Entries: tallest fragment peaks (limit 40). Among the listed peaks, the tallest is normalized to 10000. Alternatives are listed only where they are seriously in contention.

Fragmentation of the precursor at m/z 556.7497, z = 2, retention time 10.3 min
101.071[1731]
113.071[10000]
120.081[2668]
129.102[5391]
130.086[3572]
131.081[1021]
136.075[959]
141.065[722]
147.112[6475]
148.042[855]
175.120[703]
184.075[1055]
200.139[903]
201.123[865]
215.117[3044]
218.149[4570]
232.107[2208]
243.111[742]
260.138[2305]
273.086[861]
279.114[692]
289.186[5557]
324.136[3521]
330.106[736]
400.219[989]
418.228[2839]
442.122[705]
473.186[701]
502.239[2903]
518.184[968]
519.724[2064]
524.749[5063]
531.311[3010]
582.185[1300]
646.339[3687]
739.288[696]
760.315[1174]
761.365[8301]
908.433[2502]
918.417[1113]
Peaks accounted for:
147.11  y1 +K
218.15  y2 +A
289.19  y3 +A
418.23  y4 +E
531.31  y5 +L
646.34  y6 +D
761.37  y7 +D
908.43  y8 +F
582.19  b4
129.10  y1-H2O
130.09  y1-NH3
200.14  y2-H2O
201.12  y2-NH3
400.22  y4-H2O
518.18  b4-CH4SO
760.32  b6-CH4SO
324.14  a2
524.75  precursor-CH4SO²⁺
473.19  int. DDLE
120.08  imm. F
Sequences that fit:
1. [Carbamidomethyl]-M[Oxidation]FDDLEAAK, 0.90
Modified residues: carbamidomethylation on the N-terminus and oxidation on M1
Molecular formula: C47H73N11O18S
Matched intensity: 65%
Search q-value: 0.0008
Protein match: Calreticulin (crtA, Q23858)
Residues: 358-366
Organism: Dictyostelium discoideum
Measured neutral mass: 1111.485 Da
Order not fixed by the main ion series: none

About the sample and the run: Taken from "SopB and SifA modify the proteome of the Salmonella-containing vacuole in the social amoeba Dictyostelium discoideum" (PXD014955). Organisms in this study: Dictyostelium discoideum and Salmonella enterica subsp. enterica serovar Typhimurium str. 14028S. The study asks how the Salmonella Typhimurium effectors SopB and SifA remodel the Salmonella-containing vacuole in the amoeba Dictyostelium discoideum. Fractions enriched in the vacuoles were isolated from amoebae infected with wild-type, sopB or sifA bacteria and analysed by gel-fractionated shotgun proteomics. Vacuole-enriched fractions run on NuPAGE 4-12% gel, each lane cut into 10 slices, reduced, alkylated, in-gel trypsin digestion, C18 desalting; nano-LC (EASY-nLC 1000, 15 cm C18, 30 min gradient) on Q Exactive Plus, DDA top-10 HCD. Recorded for this sample: fraction: gel slice 5. The proteins had been digested by trypsin. Acquired with HCD fragmentation.